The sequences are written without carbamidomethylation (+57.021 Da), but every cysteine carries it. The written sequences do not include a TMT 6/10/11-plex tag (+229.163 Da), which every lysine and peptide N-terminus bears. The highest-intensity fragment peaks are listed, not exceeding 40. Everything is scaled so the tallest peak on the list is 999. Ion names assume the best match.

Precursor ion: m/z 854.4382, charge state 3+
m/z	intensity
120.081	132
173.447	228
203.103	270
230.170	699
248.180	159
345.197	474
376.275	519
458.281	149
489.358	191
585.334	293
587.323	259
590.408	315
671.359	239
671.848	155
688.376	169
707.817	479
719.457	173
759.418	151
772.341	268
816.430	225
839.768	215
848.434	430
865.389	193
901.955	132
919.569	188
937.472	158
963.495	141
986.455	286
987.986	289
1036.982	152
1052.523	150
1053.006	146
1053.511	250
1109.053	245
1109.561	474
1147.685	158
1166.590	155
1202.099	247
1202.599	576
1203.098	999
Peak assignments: 376.275 is y1; 489.358 is y2; 590.408 is y3; 719.457 is y4; 919.569 is y6; 585.334 is y8++; 671.359 is y10++; 901.955 is y14++; 937.472 is y15++; 987.986 is y16++; 1052.523 is y17++; 1109.053 is y18++; 345.197 is b1; 458.281 is b2; 587.323 is b3; 688.376 is b4; 759.418 is b5; 816.430 is b6; 963.495 is b7; 1202.599 is b9-H2O; 848.434 is parent-H2O+++; 120.081 is imm. F; 230.170 is whole tag; 1109.561 is y18++ isotope
Peptide call: DIETAGFQEGDEVSLETLK plus a sodium ion in place of a proton (+21.982 Da), site not determined
Estimated confidence: 90%
Protein: Large ribosomal subunit protein uL15c (RPL15, P25873) | Position in protein: 165-183 | Observed mass: 2560.293 Da

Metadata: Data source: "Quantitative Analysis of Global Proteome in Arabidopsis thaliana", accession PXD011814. The sample comes from Arabidopsis thaliana. Recorded for this sample: material: seedling. Protease for the digest: trypsin. Spectra were acquired by HCD fragmentation; the instrument was Q Exactive.